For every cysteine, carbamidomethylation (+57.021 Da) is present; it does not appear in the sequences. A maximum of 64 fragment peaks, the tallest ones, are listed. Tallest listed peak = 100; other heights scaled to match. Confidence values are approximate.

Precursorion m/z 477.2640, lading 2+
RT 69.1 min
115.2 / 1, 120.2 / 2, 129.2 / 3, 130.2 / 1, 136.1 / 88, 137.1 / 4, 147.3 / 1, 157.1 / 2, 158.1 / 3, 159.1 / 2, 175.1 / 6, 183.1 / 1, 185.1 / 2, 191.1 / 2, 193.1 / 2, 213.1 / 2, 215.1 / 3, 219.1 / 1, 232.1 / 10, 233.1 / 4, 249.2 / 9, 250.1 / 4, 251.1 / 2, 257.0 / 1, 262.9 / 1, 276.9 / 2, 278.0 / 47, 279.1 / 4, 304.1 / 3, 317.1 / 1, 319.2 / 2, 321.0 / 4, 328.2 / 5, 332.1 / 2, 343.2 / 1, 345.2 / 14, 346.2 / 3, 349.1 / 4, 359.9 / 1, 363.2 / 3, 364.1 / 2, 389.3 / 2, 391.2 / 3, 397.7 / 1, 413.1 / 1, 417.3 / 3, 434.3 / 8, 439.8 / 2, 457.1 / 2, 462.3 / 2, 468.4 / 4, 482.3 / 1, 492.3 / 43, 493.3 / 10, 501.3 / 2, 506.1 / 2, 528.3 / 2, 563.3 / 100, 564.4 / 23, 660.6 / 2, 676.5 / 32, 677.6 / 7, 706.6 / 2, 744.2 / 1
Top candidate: GGYLAFLGR
Confidence in the match: near certain
Alternative assignments: n/a
Modifications: none
Chemical formula: C45H68N12O11
Theoretical neutral mass: 952.5131 Da
Mass error: +0.4 ppm
Share of listed intensity explained: 80%
Bonds covered: 6 of 8
Order not fixed by the main ion series: G1-Y3
Assignments: y5 = 563.3; imm Y = 136.1; b3 = 278.0; y4 = 492.3; y6 = 676.5; y5+i = 564.4; y3 = 345.2; y4+i = 493.3; y2 = 232.1; a5 = 434.3; y6+i = 677.6; y1 = 175.1; y3-NH3 = 328.2; prec-H2O(2+) = 468.4; a4 = 363.2; y2-NH3 = 215.1; b4 = 391.2; y1-NH3 = 158.1; y1-H2O = 157.1; b5 = 462.3

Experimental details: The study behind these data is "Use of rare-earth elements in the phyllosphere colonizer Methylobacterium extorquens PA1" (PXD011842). Source organism: Methylorubrum extorquens PA1. The sample: strain: PA1; material: bacterial cells. Proteolytic enzyme: trypsin. Data were collected with HCD fragmentation on Orbitrap Fusion. MS2 resolution: low (0.5 m/z tolerance).